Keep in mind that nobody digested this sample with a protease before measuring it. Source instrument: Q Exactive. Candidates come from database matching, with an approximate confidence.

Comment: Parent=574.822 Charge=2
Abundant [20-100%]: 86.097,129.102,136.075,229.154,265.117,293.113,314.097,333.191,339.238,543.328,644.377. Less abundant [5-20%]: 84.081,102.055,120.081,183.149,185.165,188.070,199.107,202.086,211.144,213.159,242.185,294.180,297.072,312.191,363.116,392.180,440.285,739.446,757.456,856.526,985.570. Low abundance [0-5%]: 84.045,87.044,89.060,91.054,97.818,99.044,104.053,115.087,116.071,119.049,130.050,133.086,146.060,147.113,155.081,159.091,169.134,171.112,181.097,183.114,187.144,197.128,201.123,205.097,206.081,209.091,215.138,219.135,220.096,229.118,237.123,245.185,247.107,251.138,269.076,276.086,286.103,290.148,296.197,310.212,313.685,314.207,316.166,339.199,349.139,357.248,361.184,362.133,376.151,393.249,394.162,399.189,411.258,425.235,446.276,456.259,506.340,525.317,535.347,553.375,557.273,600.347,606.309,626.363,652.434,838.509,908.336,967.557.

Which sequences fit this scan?
YEVLTPLKW (0.99)

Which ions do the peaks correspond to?
205.097 = y(1)+ +W, 333.191 = y(2)+ +K, 446.276 = y(3)+ +L, 543.328 = y(4)+ +P, 644.377 = y(5)+ +T, 757.456 = y(6)+ +L, 856.526 = y(7)+ +V, 985.570 = y(8)+ +E, 293.113 = b(2)+ +YE, 392.180 = b(3)+ +V, 606.309 = b(5)+ +LT, 316.166 = y(2)-NH3+, 525.317 = y(4)-H2O+, 626.363 = y(5)-H2O+, 313.685 = y(5)-H2O++, 739.446 = y(6)-H2O+, 838.509 = y(7)-H2O+, 967.557 = y(8)-H2O+, 265.117 = a(2)+, 171.112 = TP-CO internal, 181.097 = TP-H2O internal, 183.149 = PL-CO internal, 185.165 = VL-CO internal, 187.144 = LT-CO internal, 197.128 = LT-H2O internal, 199.107 = TP internal, 201.123 = EV-CO internal, 211.144 = PL internal, 213.159 = VL internal, 215.138 = LT internal, 229.118 = EV internal, 242.185 = LK internal, 294.180 = LTP-H2O internal, 296.197 = VLT-H2O internal, 312.191 = LTP internal, 314.207 = VLT internal, 339.238 = PLK internal, 411.258 = VLTP internal, 440.285 = TPLK internal, 84.045 = imm E-H2O, 84.081 = imm K-NH3, 86.097 = imm L/I, 102.055 = imm E, 136.075 = imm Y, 159.091 = imm W

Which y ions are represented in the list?
y1, y2, y3, y4, y5, y6, y7 and y8.

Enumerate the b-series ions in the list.
b2, b3 and b5.